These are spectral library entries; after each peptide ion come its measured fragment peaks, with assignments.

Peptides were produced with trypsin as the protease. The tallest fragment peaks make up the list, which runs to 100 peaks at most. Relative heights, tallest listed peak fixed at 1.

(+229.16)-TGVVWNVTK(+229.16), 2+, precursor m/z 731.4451
120.080/0.257, 140.055/0.143, 143.079/0.211, 158.136/0.196, 159.089/0.330, 171.079/0.114,
174.050/0.175, 175.115/0.240, 176.158/0.463, 183.146/0.300, 185.092/0.126, 185.124/0.218,
189.160/0.199, 193.079/0.144, 201.122/0.159, 210.020/0.120, 212.101/0.162, 213.092/0.163,
214.153/0.185, 219.152/0.136, 230.171/0.805 = intact tag, 232.071/0.198, 253.083/0.182, 269.172/0.127,
301.241/0.133, 303.095/0.209, 321.155/0.120, 331.207/0.149, 331.215/0.277 = b1, 332.224/0.124,
333.222/0.159, 375.139/0.120, 376.269/0.205 = y1, 379.201/0.153, 389.240/0.430, 389.251/0.114,
400.198/0.235 = internal VWN, 441.304/0.177, 459.306/0.252, 459.316/0.144 = a3, 459.726/0.149, 476.315/0.281,
477.323/0.434 = y2, 487.308/1.000 = b3, 505.787/0.130, 517.279/0.152, 528.291/0.114, 558.378/0.134 = y3-H2O,
575.392/0.115, 576.380/0.137 = y3, 577.392/0.189, 586.375/0.784 = b4, 631.320/0.164, 632.299/0.134,
645.393/0.173, 652.873/0.251, 653.861/0.209, 667.342/0.167, 680.393/0.170, 685.906/0.130,
690.427/0.501 = y4, 690.450/0.118, 695.420/0.120, 700.421/0.133, 704.385/0.133, 705.365/0.372,
709.939/0.154, 722.372/0.139, 722.445/0.561 = parent-H2O^2, 722.936/0.410 = parent-NH3^2, 723.398/0.172, 729.734/0.124,
729.845/0.128, 733.376/0.900, 733.420/0.152, 733.433/0.193, 736.410/0.157, 741.427/0.139,
757.507/0.124, 760.430/0.146, 772.459/0.302 = b5, 815.545/0.128, 876.517/0.495 = y5, 878.518/0.141,
936.462/0.342, 975.583/0.264 = y6, 977.585/0.144, 985.565/0.768 = b7, 1033.572/0.150, 1036.546/0.164,
1076.623/0.128, 1088.624/0.124, 1105.611/0.114, 1132.651/0.123, 1134.691/0.136, 1303.749/0.222,
1305.744/0.147, 1305.777/0.242, 1306.758/0.507, 1309.600/0.137
Reliability: firm

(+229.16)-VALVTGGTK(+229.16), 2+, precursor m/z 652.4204
113.070/0.025, 124.113/0.022, 132.139/0.068, 143.114/0.016, 144.115/0.019, 144.120/0.014,
155.121/0.017, 156.121/0.015, 156.129/0.017, 157.131/0.047, 158.090/0.013, 158.128/0.014,
158.138/0.025, 159.132/0.026, 173.148/0.038, 174.121/0.015, 175.074/0.017, 175.156/0.023,
176.098/0.015, 176.158/0.054, 185.127/0.063, 186.154/0.081, 188.158/0.060, 197.126/0.021,
198.122/0.015, 200.110/0.014, 202.126/0.016, 213.157/0.015, 213.182/0.013, 215.126/0.015,
216.096/0.014 = internal TGG, 225.119/0.015, 229.168/0.041, 230.169/1.000 = intact tag, 242.144/0.013, 272.188/0.015,
276.163/0.024, 301.243/0.149 = a1, 301.260/0.015, 315.263/0.015, 329.237/0.129 = b1, 356.283/0.013,
376.269/0.019 = y1, 400.274/0.136 = b2, 421.285/0.013, 452.767/0.017, 453.204/0.019, 457.277/0.015,
470.271/0.013, 475.327/0.012, 477.321/0.047 = y2, 480.223/0.014, 485.361/0.039 = a3, 513.358/0.140 = b3,
515.354/0.014, 532.364/0.020, 534.343/0.031 = y3, 544.358/0.012, 562.318/0.013, 584.396/0.013,
584.425/0.046, 591.362/0.118 = y4, 601.338/0.023, 612.424/0.164 = b4, 624.406/0.013, 630.904/0.016,
631.415/0.014, 642.915/0.015, 643.410/0.043 = parent-H2O^2, 648.370/0.012, 654.357/0.013, 654.371/0.101,
654.409/0.020, 654.656/0.016, 654.805/0.015, 654.879/0.129, 690.367/0.013, 691.399/0.016,
692.410/0.253 = y5, 693.487/0.015, 713.473/0.038 = b5, 714.441/0.034, 714.474/0.049, 719.426/0.018,
770.497/0.050 = b6, 791.478/0.159 = y6, 827.469/0.017, 904.564/0.138 = y7, 928.571/0.020 = b8, 946.571/0.034,
960.573/0.051, 975.597/0.200 = y8, 975.655/0.022, 977.621/0.018, 1074.675/0.028, 1145.700/0.075,
1146.703/0.153, 1147.710/0.160, 1153.638/0.019, 1166.809/0.014
Reliability: firm

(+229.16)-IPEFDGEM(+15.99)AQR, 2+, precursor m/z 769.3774
120.081/0.017 = Imm-F, 141.106/0.042, 146.058/0.018, 154.058/0.017, 158.090/0.055 = y1-NH3, 159.129/0.024,
166.052/0.018, 172.106/0.017, 173.148/0.032, 174.151/0.049, 175.088/0.021, 175.116/0.159 = y1,
178.162/0.022, 183.074/0.024, 183.112/0.028, 185.137/0.019, 187.072/0.017, 187.158/0.021,
188.159/0.038, 200.108/0.022, 229.168/0.030, 230.171/0.393 = intact tag, 266.152/0.017, 268.143/0.019,
301.126/0.019, 308.122/0.019, 315.089/0.018, 315.256/0.205 = a1, 343.252/0.281 = b1, 376.273/0.028,
400.188/0.023, 440.305/0.050 = b2, 444.228/0.017, 532.779/0.021, 557.383/0.020, 560.184/0.018,
566.260/0.019, 566.760/0.033, 569.346/0.034 = b3, 573.804/0.020, 585.372/0.033, 598.726/0.017,
599.251/0.019, 617.825/0.031, 618.782/0.018, 618.798/0.018, 624.371/0.019, 630.294/0.018,
640.797/0.019, 643.314/0.082 = y6-CH4SO, 645.449/0.017, 677.852/0.017, 687.860/0.035, 688.345/0.027,
688.421/0.035, 694.357/0.087, 707.308/0.191 = y6, 714.309/0.019, 716.853/0.024, 723.868/0.054,
724.854/0.025, 726.346/0.019, 732.374/0.017, 736.876/0.035, 736.893/0.018, 737.377/1.000 = parent-CH4SO^2,
738.442/0.018, 747.414/0.020, 749.257/0.020, 756.459/0.017, 759.335/0.020, 760.378/0.040 = parent-H2O^2,
760.869/0.018 = parent-NH3^2, 760.939/0.021, 761.856/0.030, 762.010/0.023, 763.731/0.021, 771.208/0.017,
771.410/0.064, 771.796/0.021, 771.990/0.019, 788.406/0.020, 831.441/0.079 = b5, 833.455/0.019,
888.461/0.022 = b6, 905.405/0.026 = y8-CH4SO, 956.522/0.061, 969.396/0.030 = y8, 987.564/0.018, 988.527/0.019,
1017.498/0.040 = b7, 1018.513/0.049, 1069.605/0.018, 1131.513/0.135, 1132.502/0.069, 1171.571/0.019 = b9-CH4SO,
1182.505/0.017, 1195.501/0.153 = y10, 1317.610/0.018, 1380.618/0.023
Reliability: firm

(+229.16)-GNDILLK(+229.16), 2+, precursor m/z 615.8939
116.069/0.024, 120.078/0.157, 132.073/0.021, 141.106/0.028, 143.115/0.032, 155.125/0.037,
156.119/0.021, 157.131/0.038, 158.092/0.061, 158.130/0.101, 169.132/0.095, 172.069/0.043,
173.148/0.082, 175.118/0.261, 175.153/0.112, 176.117/0.017, 176.160/0.087, 183.148/0.030,
186.152/0.064, 188.158/0.378, 189.156/0.027, 190.095/0.022, 191.118/0.029, 197.128/0.036,
198.085/0.024, 198.129/0.054, 219.146/0.018, 222.157/0.041, 229.154/0.367, 230.075/0.019,
230.169/1.000 = intact tag, 232.171/0.017, 233.147/0.018, 248.180/0.027, 251.150/0.018, 301.244/0.034,
329.235/0.043, 330.266/0.019, 332.221/0.017, 376.196/0.022, 376.275/0.206 = y1, 386.261/0.019,
401.232/0.023 = b2, 443.723/0.020, 473.221/0.032, 475.268/0.022, 489.361/0.079 = y2, 515.265/0.021,
516.260/0.365 = b3, 516.292/0.030, 527.305/0.024, 541.278/0.024, 545.313/0.153, 547.297/0.021,
570.388/0.022, 583.305/0.022, 602.441/0.141 = y3, 607.376/0.045 = parent-NH3^2, 607.392/0.045, 607.884/0.081,
612.329/0.020, 618.325/0.043, 629.347/0.190 = b4, 688.412/0.106, 713.432/0.023, 714.427/0.037,
715.527/0.258 = y4, 725.508/0.018, 740.438/0.019, 741.430/0.150, 742.425/0.208 = b5, 742.445/0.019,
746.390/0.033, 795.509/0.019, 817.448/0.023, 830.553/0.042 = y5, 833.423/0.091, 840.497/0.046,
854.524/0.017, 855.509/0.096 = b6, 858.456/0.017, 873.519/0.063, 877.463/0.021, 886.443/0.034,
901.568/0.023, 904.469/0.274, 905.456/0.050, 905.486/0.023, 911.534/0.071, 944.595/0.030 = y6,
1001.612/0.077, 1001.640/0.034, 1003.520/0.061, 1003.625/0.039, 1056.628/0.038, 1058.590/0.035,
1072.662/0.153, 1073.659/0.296, 1074.597/0.050, 1075.596/0.153
Reliability: good

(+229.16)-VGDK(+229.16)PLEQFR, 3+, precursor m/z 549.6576
112.085/0.033 = Imm-R-NH3, 115.084/0.029, 116.070/0.124, 120.079/0.438 = Imm-F, 132.068/0.050, 138.089/0.033,
141.064/0.025, 143.115/0.050, 144.117/0.126, 147.077/0.036, 155.125/0.042, 156.123/0.092,
157.110/0.096, 157.130/0.071, 158.092/0.534 = y1-NH3, 158.130/0.137, 159.091/0.040, 166.084/0.026,
173.112/0.031, 173.148/0.100, 175.118/0.831 = y1, 175.155/0.135, 176.159/0.187, 183.148/0.163,
186.091/0.039, 186.151/0.081, 188.158/0.309, 190.096/0.154, 211.142/0.101, 229.185/0.025,
230.169/0.934 = intact tag, 231.112/0.091, 248.141/0.044, 301.245/0.054 = a1, 305.156/0.035 = y2-NH3, 329.235/0.066 = b1,
330.268/0.062, 386.262/0.029 = b2, 395.220/0.025 = y6^2, 415.209/0.038, 415.776/0.058, 416.189/0.029,
429.774/0.231 = b4^2, 433.219/0.028 = y3-NH3, 450.241/0.165 = y3, 501.284/0.396 = b3, 518.313/0.035, 520.846/0.057,
521.345/0.060, 534.841/0.183 = b6^2, 535.344/0.186 = b6^2 M+1, 543.981/0.025 = parent-NH3^3, 544.315/0.048 = parent-NH3^3 M+1, 573.843/0.510 = y7^2,
579.280/0.047 = y4, 585.362/0.062, 598.862/0.048, 599.363/0.357 = b7^2, 607.875/0.025, 631.354/0.042 = y8^2,
640.891/0.033, 649.397/0.088, 649.894/0.108, 659.867/0.249 = y9^2, 663.393/0.196 = b8^2, 672.396/0.029,
692.367/0.052 = y5, 697.441/0.032 = internal K(+229.16)PLE, 701.415/0.039, 709.401/0.150, 722.928/0.051, 723.434/0.065,
729.400/0.024, 736.411/0.086, 736.907/0.150, 737.421/0.129, 737.933/0.027, 744.919/0.320,
745.422/0.819, 745.457/0.028, 745.922/1.000, 760.917/0.031, 761.430/0.040, 772.392/0.055 = y6-NH3,
789.422/0.268 = y6, 883.568/0.032, 988.556/0.047, 989.557/0.127, 991.558/0.084, 993.561/0.049,
1040.596/0.026, 1041.600/0.035, 1042.594/0.037, 1161.600/0.055, 1330.701/0.029, 1332.704/0.038,
1333.725/0.039, 1334.712/0.028, 1335.700/0.045, 1338.738/0.036
Reliability: firm

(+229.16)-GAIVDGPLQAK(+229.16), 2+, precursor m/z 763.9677
99.093/0.041, 118.035/0.027, 121.522/0.040, 140.128/0.044, 155.080/0.087 = internal GP, 156.111/0.027,
157.098/0.039, 157.133/0.067, 158.132/0.037, 169.171/0.060, 173.148/0.089, 175.156/0.108,
176.157/0.073, 181.060/0.034, 182.125/0.042, 183.148/0.033, 185.159/0.037, 186.154/0.042,
188.157/0.095, 201.101/0.074, 201.120/0.049, 204.131/0.036, 229.165/0.034, 230.169/0.282 = intact tag,
250.096/0.035, 287.189/0.042 = b1, 330.233/0.082 = a2, 331.215/0.039, 334.170/0.043, 339.203/0.050 = internal PLQ,
358.227/0.178 = b2, 376.270/0.092 = y1, 386.225/0.027, 393.761/0.027, 443.316/0.085 = a3, 446.299/0.027,
447.312/0.237 = y2, 463.790/0.041, 468.234/0.033, 471.311/0.304 = b3, 473.252/0.029, 483.308/0.039,
511.244/0.029, 542.378/0.065, 558.342/0.056 = y3-NH3, 558.360/0.030, 570.284/0.039, 570.380/0.282 = b4,
575.368/0.103 = y3, 577.786/0.036, 580.839/0.037, 595.342/0.033, 610.389/0.030, 613.420/0.081,
628.880/0.030, 636.837/0.042, 649.889/0.032, 684.410/0.041, 685.405/1.000 = b5, 686.869/0.029,
721.397/0.027, 739.358/0.028, 741.422/0.047, 742.425/0.135 = b6, 746.444/0.044, 754.434/0.035,
754.933/0.039, 754.960/0.185 = parent-H2O^2, 755.271/0.033, 755.522/0.042, 755.817/0.030, 757.119/0.038,
760.043/0.030, 765.794/0.033, 765.946/0.647, 766.227/0.032, 785.510/0.229 = y5, 796.529/0.028,
842.474/0.040, 842.529/0.951 = y6, 862.477/0.035, 876.507/0.045, 884.549/0.031, 924.565/0.041 = a8,
952.548/0.032, 952.568/0.039 = b8, 952.582/0.031, 957.553/0.220 = y7, 957.672/0.031, 1053.625/0.049,
1056.621/0.139 = y8, 1056.646/0.027, 1066.605/0.040, 1080.626/0.078 = b9, 1151.662/0.093 = b10, 1168.679/0.063,
1169.716/0.052 = y9, 1368.803/0.036, 1369.806/0.198, 1372.821/0.037
Reliability: firm